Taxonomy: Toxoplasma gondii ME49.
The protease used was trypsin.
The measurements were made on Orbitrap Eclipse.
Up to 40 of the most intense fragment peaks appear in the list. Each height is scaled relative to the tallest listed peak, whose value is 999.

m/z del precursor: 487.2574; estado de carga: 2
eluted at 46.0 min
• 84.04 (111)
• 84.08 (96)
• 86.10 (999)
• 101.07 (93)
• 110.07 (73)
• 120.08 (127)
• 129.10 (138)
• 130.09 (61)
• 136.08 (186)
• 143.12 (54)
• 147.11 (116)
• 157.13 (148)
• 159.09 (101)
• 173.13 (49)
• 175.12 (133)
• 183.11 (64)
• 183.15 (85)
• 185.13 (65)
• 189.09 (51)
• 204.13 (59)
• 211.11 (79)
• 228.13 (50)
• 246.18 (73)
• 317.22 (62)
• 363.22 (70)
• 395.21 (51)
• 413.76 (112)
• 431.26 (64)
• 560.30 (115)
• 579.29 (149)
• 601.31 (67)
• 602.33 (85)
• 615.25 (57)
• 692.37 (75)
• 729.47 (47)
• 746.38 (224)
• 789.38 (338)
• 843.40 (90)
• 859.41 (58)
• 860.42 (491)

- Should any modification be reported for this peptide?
  Nope.

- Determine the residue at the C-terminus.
  Lysine, K.

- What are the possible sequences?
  {"INWENAVK": "99%"}

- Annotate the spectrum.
  y1+ +K: 147.11
y2+ +V: 246.18
y3+ +A: 317.22
y4+ +N: 431.26
y5+ +E: 560.30
y6+ +W: 746.38
y7+ +N: 860.42
b2+ +IN: 228.13
y1-H2O+: 129.10
y1-NH3+: 130.09
y7-NH3+: 843.40
b2-NH3+: 211.11
imm(E-H2O): 84.04
imm(K-NH3): 84.08
imm(L/I): 86.10
imm(W): 159.09

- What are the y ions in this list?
  y1, y2, y3, y4, y5, y6 and y7.

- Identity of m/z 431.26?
  It is y4+ at m/z 431.26: the last 4 residues (NAVK), charge 1+.

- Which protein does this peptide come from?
  WW domain protein (TGME49_306220, A0A125YQ80), residues 202 to 209.

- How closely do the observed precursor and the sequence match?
  The error is -2.7 ppm, given a calculated m/z of 487.2587.